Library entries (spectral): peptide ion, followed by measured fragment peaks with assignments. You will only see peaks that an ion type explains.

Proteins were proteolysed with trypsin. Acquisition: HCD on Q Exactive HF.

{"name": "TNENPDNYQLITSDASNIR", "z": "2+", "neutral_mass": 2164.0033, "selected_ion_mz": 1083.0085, "Mz": [175.118, 216.097, 244.091, 288.200, 327.126, 345.138, 402.244, 441.171, 442.154, 459.181, 489.278, 560.315, 618.249, 675.338, 731.333, 762.371, 768.275, 845.399, 853.916, 863.418, 910.931, 931.340, 948.366, 976.503, 1059.393, 1074.486, 1089.585, 1172.479, 1217.643, 1285.555, 1380.701, 1494.745, 1689.810, 1706.825], "I": [88, 208, 62, 42, 55, 146, 42, 41, 64, 126, 83, 183, 49, 128, 39, 286, 101, 90, 219, 1000, 84, 145, 72, 596, 87, 114, 575, 109, 492, 90, 278, 196, 39, 764], "ann": ["y1", "b2", "internal NE", "y2", "b3-H2O", "b3", "y3", "b4-H2O", "b4-NH3", "b4", "y4", "y5", "internal PDNYQ", "y6", "internal PDNYQL", "y7", "b7-NH3", "y8-H2O", "y15²⁺", "y8", "y16²⁺", "b8-NH3", "b8", "y9", "b9-NH3", "precursor-NH3²⁺", "y10", "b10-NH3", "y11", "b11-NH3", "y12", "y13", "y15-NH3", "y15"]}
Match confidence: confident, 99%

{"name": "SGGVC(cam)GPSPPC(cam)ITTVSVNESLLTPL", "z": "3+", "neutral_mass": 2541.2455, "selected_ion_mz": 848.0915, "Mz": [201.122, 215.139, 229.154, 244.091, 273.154, 301.150, 328.222, 330.202, 430.191, 461.181, 518.206, 569.274, 684.275, 702.282, 896.401, 1056.416, 1151.510, 1169.491, 1270.547, 1353.613, 1371.580, 1452.658, 1453.661, 1470.674, 1638.776, 1656.750], "I": [53, 26, 1000, 36, 58, 72, 30, 99, 40, 94, 40, 37, 56, 169, 26, 91, 31, 103, 61, 36, 37, 38, 42, 122, 29, 43], "ann": ["internal TV", "internal IT", "y2", "internal NE", "a4", "b4", "internal LLT", "y3", "internal SVNE", "b5", "b6", "internal PPC(cam)IT", "b8-H2O", "b8", "b10", "b11", "b12-H2O", "b12", "b13", "b14-H2O", "b14", "b15-H2O", "b15-H2O 13C", "b15", "b17-H2O", "b17"]}
Match confidence: confident, 99%